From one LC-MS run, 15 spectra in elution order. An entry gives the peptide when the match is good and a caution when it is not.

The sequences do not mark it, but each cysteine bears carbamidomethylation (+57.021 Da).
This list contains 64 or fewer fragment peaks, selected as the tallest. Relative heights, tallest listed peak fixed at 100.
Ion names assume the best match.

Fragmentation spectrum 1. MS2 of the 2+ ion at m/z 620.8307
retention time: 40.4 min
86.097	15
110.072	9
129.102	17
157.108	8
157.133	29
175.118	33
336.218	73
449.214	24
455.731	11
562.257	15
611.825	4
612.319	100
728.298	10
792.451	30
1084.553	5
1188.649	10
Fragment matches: y1 at 175.118, y8 at 792.451, y10 at 1084.553, b3 at 449.214, b8 2+ at 455.731, y1-H2O at 157.108, precursor-H2O 2+ at 611.825, precursor-NH3 2+ at 612.319, immonium H at 110.072
Peptide: RYEPGVHAVGR, 0.90
Precursor mass error: -0.3 ppm; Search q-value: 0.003; Protein: Catabolite repressor-activator, DNA-binding transcriptional dual regulator (cra, Q88PQ6); Taxon: Pseudomonas putida

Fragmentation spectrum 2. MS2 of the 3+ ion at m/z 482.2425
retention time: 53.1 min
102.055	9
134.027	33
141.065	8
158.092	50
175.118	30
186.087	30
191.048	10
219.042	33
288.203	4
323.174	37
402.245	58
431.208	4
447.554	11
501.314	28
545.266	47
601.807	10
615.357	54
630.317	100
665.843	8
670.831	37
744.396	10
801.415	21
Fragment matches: y1 at 175.118, y5 2+ at 323.174, y7 2+ at 431.208, y9 2+ at 545.266, y10 2+ at 601.807, y11 2+ at 630.317, y12 2+ at 665.843, b2 at 186.087, a2 at 158.092, immonium E at 102.055
Peptide: NAGLEVTDANRER, 0.99
Precursor mass error: -0.7 ppm; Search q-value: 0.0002; Protein: 3-oxoacyl-[acyl-carrier-protein] synthase 2 (fabF, Q88LL4); Taxon: Pseudomonas putida

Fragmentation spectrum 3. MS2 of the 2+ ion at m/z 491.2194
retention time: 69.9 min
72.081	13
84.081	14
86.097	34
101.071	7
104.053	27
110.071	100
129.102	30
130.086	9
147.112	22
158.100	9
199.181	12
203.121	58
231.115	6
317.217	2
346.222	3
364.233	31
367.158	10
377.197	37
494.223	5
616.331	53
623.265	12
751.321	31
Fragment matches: y4 at 494.223, y5 at 623.265, y6 at 751.321, b2 at 231.115, y6-H2O 2+ at 367.158, a2 at 203.121, immonium V at 72.081, immonium Q at 101.071, immonium M at 104.053
Peptide: MVQEMMGR, 0.90
Precursor mass error: +0.1 ppm; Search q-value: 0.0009; Protein: Putative beta-barrel assembly-enhancing protease (PP_1232, Q88NH7); Taxon: Pseudomonas putida

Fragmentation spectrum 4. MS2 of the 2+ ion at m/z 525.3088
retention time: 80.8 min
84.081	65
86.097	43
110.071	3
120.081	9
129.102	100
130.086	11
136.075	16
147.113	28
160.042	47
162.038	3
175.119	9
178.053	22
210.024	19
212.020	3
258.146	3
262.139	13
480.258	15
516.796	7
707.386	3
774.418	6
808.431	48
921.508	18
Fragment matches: y1 at 175.119, y4 at 480.258, y6 at 707.386, y7 at 808.431, y8 at 921.508, precursor-NH3 2+ at 516.796, immonium K-NH3 at 84.081, immonium L/I at 86.097, immonium F at 120.081
Peptide: KLTNIGTFR, 0.65 / KLTNLGTFR, 0.30
I/L variants: identical fragment masses.

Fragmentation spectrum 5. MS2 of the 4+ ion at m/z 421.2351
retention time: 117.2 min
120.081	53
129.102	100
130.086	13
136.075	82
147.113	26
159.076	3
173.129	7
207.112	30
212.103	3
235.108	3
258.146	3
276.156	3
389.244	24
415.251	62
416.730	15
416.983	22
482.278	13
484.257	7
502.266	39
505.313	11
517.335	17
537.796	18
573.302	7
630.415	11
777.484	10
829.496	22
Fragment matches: y1 at 147.113, y2 at 276.156, y3 at 389.244, y4 at 517.335, y5 at 630.415, y6 at 777.484, y8 2+ at 482.278, y1-H2O at 129.102, y1-NH3 at 130.086, y2-H2O at 258.146, y9-H2O 2+ at 537.796, b4-NH3 at 502.266, b5-NH3 at 573.302, precursor-H2O 4+ at 416.730, precursor-NH3 4+ at 416.983, immonium F at 120.081, immonium Y at 136.075
Peptide: QYKVAEGEFLKIEK, 0.99
Precursor mass error: +1.6 ppm; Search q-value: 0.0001; Protein: Large ribosomal subunit protein bL21 (rplU, Q88Q10); Taxon: Pseudomonas putida

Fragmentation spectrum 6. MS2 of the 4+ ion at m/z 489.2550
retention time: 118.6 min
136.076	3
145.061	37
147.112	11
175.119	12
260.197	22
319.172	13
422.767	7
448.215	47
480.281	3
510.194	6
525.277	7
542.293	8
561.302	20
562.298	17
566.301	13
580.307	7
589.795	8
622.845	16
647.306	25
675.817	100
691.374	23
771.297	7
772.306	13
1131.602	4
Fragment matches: y1 at 147.112, y2 at 260.197, y7 2+ at 422.767, y8 2+ at 480.281, y10 at 1131.602, y10 2+ at 566.301, y11 2+ at 622.845, y12 2+ at 691.374, y15 3+ at 542.293, y16 3+ at 580.307, b2 at 145.061
Peptide: SGANGSVHIGDDSIRVELK, 0.99
Precursor mass error: -0.3 ppm; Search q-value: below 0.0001; Protein: Polyhydroxyalkanoic acid system protein (PP_5010, Q88D18); Taxon: Pseudomonas putida

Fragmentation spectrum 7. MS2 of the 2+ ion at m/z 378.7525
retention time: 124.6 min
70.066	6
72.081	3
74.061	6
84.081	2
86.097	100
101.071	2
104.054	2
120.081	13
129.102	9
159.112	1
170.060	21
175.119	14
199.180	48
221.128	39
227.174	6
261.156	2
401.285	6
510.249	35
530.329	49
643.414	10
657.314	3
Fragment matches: y2 at 261.156, y5 at 530.329, y6 at 643.414, b2 at 227.174, y1-H2O at 129.102, a2 at 199.180, immonium V at 72.081, immonium K-NH3 at 84.081, immonium L/I at 86.097
Peptide: LLGVLNK, 0.70 / ILGVLNK, 0.10
I/L variants: identical fragment masses.

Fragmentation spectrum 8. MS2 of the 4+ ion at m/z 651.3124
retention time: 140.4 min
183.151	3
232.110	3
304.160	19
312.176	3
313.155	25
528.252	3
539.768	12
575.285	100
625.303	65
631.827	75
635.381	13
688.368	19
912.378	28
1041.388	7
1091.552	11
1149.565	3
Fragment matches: y2 at 312.176, y4 at 528.252, y5 at 625.303, y5 2+ at 313.155, y8 at 912.378, b9 2+ at 539.768, b10 at 1149.565, b10 2+ at 575.285, b11 2+ at 631.827, b12 2+ at 688.368
Peptide: HLEERGDQLAIIWEGDDPSEHR, 0.90
Precursor mass error: -0.1 ppm; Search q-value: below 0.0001; Protein: Acetyl-coenzyme A synthetase 1 (acsA1, Q88EH6); Taxon: Pseudomonas putida

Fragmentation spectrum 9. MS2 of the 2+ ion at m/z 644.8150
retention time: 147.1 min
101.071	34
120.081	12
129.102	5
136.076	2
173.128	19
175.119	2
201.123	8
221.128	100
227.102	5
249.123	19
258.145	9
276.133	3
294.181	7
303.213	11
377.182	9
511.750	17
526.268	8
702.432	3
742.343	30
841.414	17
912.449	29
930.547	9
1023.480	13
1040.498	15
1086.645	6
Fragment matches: y2 at 294.181, y4 at 526.268, y6 at 742.343, y7 at 841.414, y8 at 912.449, y9 at 1040.498, b2 at 249.123, b3 at 377.182, y1-H2O at 129.102, y9-NH3 at 1023.480, y9-H2O 2+ at 511.750, a2 at 221.128, internal-AVS at 258.145, internal-FQ at 276.133, immonium Q at 101.071, immonium F at 120.081
Peptide: TFQAVSETMFK, 0.99
Precursor mass error: -1.1 ppm; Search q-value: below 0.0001; Protein: Probable proton/glutamate-aspartate symporter (gltP, Q88RJ2); Taxon: Pseudomonas putida

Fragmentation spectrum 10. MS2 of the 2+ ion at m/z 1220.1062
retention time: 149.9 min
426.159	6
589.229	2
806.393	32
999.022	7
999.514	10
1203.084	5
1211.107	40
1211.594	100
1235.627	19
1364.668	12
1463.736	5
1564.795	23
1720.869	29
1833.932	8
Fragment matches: y6 at 806.393, y10 at 1235.627, y11 at 1364.668, y12 at 1463.736, y13 at 1564.795, y15 at 1720.869, y16 at 1833.932, y17 2+ at 999.022, b4-NH3 at 426.159, b5-NH3 at 589.229, precursor-H2O 2+ at 1211.107, precursor-NH3 2+ at 1211.594
Peptide: QQADYIGVTVEGPFKPHAYRY, 0.90
Precursor mass error: -1.7 ppm; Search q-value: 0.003; Protein: Adenosylhomocysteinase (ahcY, A5WA09); Taxon: Pseudomonas putida

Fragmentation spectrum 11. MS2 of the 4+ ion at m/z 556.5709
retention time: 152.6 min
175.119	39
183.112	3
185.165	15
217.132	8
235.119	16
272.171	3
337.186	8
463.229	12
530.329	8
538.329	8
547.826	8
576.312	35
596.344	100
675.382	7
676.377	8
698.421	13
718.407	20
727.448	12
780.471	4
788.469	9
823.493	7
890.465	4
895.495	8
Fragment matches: y1 at 175.119, y4 at 530.329, y6 at 780.471, y7 at 895.495, y10 2+ at 596.344, y12 2+ at 718.407, b5 at 576.312, b6 at 675.382, b7 at 788.469, a2 at 185.165, internal-PH at 235.119, internal-VPHE at 463.229
Peptide: LVPHEVLPFPAKDHLLLER, 0.99
Precursor mass error: -1.4 ppm; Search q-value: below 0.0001; Protein: Ribosomal RNA small subunit methyltransferase A (rsmA, Q88QT6); Taxon: Pseudomonas putida

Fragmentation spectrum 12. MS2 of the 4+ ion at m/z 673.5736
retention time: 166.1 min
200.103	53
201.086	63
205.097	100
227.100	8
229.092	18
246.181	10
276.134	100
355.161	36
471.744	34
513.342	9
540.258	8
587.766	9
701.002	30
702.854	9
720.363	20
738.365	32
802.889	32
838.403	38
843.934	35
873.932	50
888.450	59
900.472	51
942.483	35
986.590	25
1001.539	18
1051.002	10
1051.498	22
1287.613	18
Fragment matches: y2 at 246.181, y8 at 888.450, y9 at 1001.539, y12 2+ at 702.854, y13 2+ at 738.365, y14 2+ at 802.889, y15 2+ at 838.403, y16 2+ at 873.932, y19 2+ at 1051.002, y19 3+ at 701.002, b2 at 205.097, b3 at 276.134, internal-QA at 200.103, internal-AE at 201.086, internal-PE at 227.100, internal-GGN at 229.092, internal-PEQ at 355.161, y19 2+ isotope at 1051.498
Peptide: GFAVDTPEQAAEACDKIGGNEWVVK, 0.90
Precursor mass error: +0.2 ppm; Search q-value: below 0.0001; Protein: Succinate--CoA ligase [ADP-forming] subunit beta (sucC, Q88FB2); Taxon: Pseudomonas putida

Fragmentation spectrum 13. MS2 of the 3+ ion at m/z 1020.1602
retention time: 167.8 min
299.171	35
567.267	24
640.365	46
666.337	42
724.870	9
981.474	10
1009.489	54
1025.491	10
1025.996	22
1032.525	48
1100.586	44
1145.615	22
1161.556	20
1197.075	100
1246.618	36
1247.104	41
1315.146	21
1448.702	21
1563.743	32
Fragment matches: y9 at 1032.525, y10 at 1145.615, y13 at 1448.702, y13 2+ at 724.870, y14 at 1563.743, y18 2+ at 1025.491, y21 2+ at 1161.556, y22 2+ at 1197.075, y23 2+ at 1246.618, y24 2+ at 1315.146, b3 at 299.171, b5 at 567.267, b6 at 666.337, b10 at 1009.489, y18 2+ isotope at 1025.996
Peptide: NIAMHVAASNPEFLDSSEISAEAIEREK, 0.90
Precursor mass error: -4.1 ppm; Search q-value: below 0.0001; Protein: Elongation factor Ts (tsf, Q88MH9); Taxon: Pseudomonas putida

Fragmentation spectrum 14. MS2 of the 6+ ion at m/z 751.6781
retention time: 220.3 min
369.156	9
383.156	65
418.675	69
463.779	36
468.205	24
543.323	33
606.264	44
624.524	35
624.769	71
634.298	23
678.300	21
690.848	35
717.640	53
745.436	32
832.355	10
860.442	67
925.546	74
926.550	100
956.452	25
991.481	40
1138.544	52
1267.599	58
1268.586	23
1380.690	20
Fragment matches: y7 at 860.442, y8 at 991.481, y9 at 1138.544, y10 at 1267.599, y10 2+ at 634.298, y11 at 1380.690, y11 2+ at 690.848, y16 2+ at 956.452, b7 2+ at 383.156, b8 2+ at 418.675, b9 2+ at 468.205, b11 2+ at 606.264, b20 3+ at 717.640, b23 3+ at 832.355
Peptide: HNFDGGHAVFELADGGHHDHMVNVDTSEVIEFMDAEIEKR, 0.90
Precursor mass error: +0.3 ppm; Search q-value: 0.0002; Protein: Ferric uptake regulation protein (fur, A5W9A6); Taxon: Pseudomonas putida

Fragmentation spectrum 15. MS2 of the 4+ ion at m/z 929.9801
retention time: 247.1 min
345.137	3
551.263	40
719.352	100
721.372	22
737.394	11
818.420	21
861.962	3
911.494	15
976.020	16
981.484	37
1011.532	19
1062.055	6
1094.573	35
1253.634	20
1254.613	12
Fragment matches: y4 at 551.263, y6 at 719.352, y7 at 818.420, y8 at 981.484, y9 at 1094.573, b8 at 737.394, b17 2+ at 861.962, b18 2+ at 911.494, b19 2+ at 976.020, b20 2+ at 1011.532, b21 2+ at 1062.055, b26-H2O 2+ at 1253.634, internal-TGAD at 345.137
Peptide: GGTTHLGLPVFNTVKEAVEATGADASVIYVPAPFCK, 0.90
Precursor mass error: -0.2 ppm; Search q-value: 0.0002; Protein: Succinate--CoA ligase [ADP-forming] subunit alpha (sucD, Q88FB3); Taxon: Pseudomonas putida

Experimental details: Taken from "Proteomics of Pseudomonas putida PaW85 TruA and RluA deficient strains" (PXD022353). The sample analysed here came from Pseudomonas putida KT2440. Recorded for this sample: strain: PaW85 (KT2440 isogenic); material: whole cells; genotype: wild type; medium: M9 glucose + casamino acids; time: mid-log phase. Peptides were produced with trypsin as the protease. Source instrument: LTQ Orbitrap XL.